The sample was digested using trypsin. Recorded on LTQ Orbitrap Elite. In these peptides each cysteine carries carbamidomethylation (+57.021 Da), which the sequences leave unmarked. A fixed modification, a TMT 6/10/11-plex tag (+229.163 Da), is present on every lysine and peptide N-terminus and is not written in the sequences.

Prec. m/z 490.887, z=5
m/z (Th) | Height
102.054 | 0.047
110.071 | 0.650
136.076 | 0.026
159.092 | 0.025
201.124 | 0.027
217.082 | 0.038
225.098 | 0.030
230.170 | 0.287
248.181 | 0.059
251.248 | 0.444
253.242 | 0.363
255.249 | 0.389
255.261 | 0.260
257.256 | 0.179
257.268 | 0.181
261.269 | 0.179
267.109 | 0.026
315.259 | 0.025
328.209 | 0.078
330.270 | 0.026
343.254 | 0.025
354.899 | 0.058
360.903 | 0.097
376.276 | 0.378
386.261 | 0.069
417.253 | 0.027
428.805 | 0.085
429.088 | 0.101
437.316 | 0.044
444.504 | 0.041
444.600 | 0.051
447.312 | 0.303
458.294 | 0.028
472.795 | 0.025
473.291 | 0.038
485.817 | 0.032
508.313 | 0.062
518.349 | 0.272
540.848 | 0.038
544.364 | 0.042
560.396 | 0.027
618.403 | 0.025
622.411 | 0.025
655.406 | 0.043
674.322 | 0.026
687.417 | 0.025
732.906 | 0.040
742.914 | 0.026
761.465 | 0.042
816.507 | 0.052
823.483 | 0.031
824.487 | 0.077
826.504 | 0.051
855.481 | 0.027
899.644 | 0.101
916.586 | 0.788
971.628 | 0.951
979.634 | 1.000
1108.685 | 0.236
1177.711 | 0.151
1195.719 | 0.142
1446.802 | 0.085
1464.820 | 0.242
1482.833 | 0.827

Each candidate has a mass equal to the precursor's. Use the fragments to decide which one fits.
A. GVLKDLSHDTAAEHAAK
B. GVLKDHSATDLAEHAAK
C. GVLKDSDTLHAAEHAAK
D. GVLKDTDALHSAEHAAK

GVLKDHSATDLAEHAAK, option B. Matching b and y ions: 9 for A, 12 for B, 9 for C and 9 for D.

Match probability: 0.99
Ion assignments:
b5 971.628
b10 1482.833
imm(H) 110.071
y1 376.276
y2 447.312
whole tag 230.170
y3 518.349
b10-H2O 1464.820
b6 1108.685
b7-H2O 1177.711
b7 1195.719
b4^2 428.805
y4^2 328.209
b2 386.261
imm(E) 102.054
y4 655.406
b10-H2O^2 732.906
internal-TD 217.082
internal-KD 473.291
internal-HS 225.098
y6 855.481
internal-EH 267.109